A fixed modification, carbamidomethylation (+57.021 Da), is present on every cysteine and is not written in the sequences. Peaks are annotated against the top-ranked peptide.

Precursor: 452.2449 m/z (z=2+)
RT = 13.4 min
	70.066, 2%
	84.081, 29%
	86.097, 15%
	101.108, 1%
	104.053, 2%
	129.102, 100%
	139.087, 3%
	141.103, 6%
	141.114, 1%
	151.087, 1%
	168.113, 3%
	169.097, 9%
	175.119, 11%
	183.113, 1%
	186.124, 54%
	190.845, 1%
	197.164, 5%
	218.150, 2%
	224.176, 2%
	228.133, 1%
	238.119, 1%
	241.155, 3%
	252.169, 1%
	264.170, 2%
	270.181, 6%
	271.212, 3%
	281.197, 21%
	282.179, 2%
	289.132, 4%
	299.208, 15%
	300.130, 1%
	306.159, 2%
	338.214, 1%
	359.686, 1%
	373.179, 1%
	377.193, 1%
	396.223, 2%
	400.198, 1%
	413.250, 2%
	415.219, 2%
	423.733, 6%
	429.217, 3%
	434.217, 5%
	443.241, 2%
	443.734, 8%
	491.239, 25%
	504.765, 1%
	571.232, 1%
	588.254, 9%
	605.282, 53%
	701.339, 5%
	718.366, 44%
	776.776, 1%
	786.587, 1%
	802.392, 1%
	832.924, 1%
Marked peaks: 84.081 is imm. K-NH3 | 86.097 is imm. L/I | 101.108 is imm. K | 104.053 is imm. M | 168.113 is b2-H2O | 169.097 is b2-NH3 | 175.119 is y1 | 186.124 is b2 | 228.133 is LN internal | 271.212 is a3 | 281.197 is b3-H2O | 282.179 is b3-NH3 | 289.132 is y2-NH3 | 299.208 is b3 | 300.130 is NGGA internal | 306.159 is y2 | 359.686 is y7^2+ | 377.193 is y3 | 396.223 is b4-NH3 | 413.250 is b4 | 415.219 is y8-NH3^2+ | 423.733 is y8^2+ | 434.217 is y4 | 443.241 is precursor-H2O^2+ | 443.734 is precursor-NH3^2+ | 491.239 is y5 | 588.254 is y6-NH3 | 605.282 is y6 | 701.339 is y7-NH3 | 718.366 is y7
Proposed sequence: GKLNGGAMR (confidence 99%)
Modified residues: none
Chemical formula: C36H66N14O11S
Precursor mass error: -0.4 ppm
Matched intensity: 69%
Cleavages seen: 8 of 8
Organism: Bacillus atrophaeus
Neutral mass: 902.475 Da

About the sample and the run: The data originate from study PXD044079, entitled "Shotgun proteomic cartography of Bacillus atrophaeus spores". Sample species: Bacillus atrophaeus ATCC 9372. Digested with trypsin. Which instrument? Q Exactive HF.